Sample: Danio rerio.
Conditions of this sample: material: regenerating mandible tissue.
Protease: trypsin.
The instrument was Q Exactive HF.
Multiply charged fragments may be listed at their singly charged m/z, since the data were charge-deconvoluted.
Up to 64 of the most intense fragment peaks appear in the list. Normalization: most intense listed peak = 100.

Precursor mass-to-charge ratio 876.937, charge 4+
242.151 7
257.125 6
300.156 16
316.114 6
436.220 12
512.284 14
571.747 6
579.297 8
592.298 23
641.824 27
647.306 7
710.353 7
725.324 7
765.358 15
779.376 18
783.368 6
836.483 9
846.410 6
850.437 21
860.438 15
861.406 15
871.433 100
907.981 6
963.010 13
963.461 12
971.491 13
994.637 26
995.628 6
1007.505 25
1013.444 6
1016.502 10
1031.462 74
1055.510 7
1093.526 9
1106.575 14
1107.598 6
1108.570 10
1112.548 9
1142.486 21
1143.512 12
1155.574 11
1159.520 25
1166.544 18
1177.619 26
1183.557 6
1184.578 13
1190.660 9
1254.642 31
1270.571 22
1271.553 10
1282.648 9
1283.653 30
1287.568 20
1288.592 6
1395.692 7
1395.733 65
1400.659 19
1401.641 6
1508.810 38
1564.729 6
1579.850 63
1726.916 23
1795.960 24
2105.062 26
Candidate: DLGEEHFK(cam)GLVLIAFSQYLQQC(cam)PFDEHVK
Assignment confidence: 0.35
Alternative assignments: (cam)-DLGEEHFKGLVLIAFSQYLQQC(cam)PFDEHVK (confidence 0.15); DLGEEH(cam)FKGLVLIAFSQYLQQC(cam)PFDEHVK (confidence 0.10); D(cam)LGEEHFKGLVLIAFSQYLQQC(cam)PFDEHVK (confidence 0.05)
Too few site-determining ions to place the modification firmly.
Observed mass: 3503.719 Da
Assignments, taking the likeliest candidate: 242.151 LQ internal, 257.125 QQ internal, 300.156 LGE internal, 316.114 GEE internal, 436.220 y(7)(2+), 512.284 y(4), 571.747 y(9)-17(2+), 592.298 b(10)(2+), 641.824 b(11)(2+), 725.324 PFDEHV internal, 846.410 y(13)(2+), 871.433 y(7), 963.010 b(17)-17(2+), 963.461 y(15)(2+), 971.491 b(17)(2+), 1013.444 y(8)-18, 1031.462 y(8), 1055.510 y(17)(2+), 1142.486 y(9)-17, 1155.574 a(10), 1159.520 y(9), 1166.544 b(10)-17, 1183.557 b(10), 1254.642 a(11), 1270.571 y(10)-17, 1282.648 b(11), 1287.568 y(10), 1395.733 b(12), 1400.659 y(11), 1508.810 b(13), 1579.850 b(14), 1726.916 b(15), 1795.960 b(16)-18, 2105.062 b(18)